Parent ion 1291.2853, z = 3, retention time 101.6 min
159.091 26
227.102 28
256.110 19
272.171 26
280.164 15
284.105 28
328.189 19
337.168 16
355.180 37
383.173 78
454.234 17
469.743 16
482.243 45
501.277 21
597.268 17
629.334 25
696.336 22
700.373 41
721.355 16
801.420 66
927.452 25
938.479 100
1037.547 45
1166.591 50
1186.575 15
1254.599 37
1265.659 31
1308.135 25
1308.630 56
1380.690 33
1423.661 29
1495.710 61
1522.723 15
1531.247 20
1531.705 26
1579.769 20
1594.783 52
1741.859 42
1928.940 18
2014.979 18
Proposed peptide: unassigned
Neutral mass: 3870.834 Da

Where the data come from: The sample analysed here came from Rattus norvegicus. Sample conditions: material: beta cell line (insulinoma cells); extract: anti-FLAG co-immunoprecipitate, on-bead tryptic digest. Proteins were proteolysed with trypsin. Mass spectrometer: Q Exactive. Fragmentation method: HCD.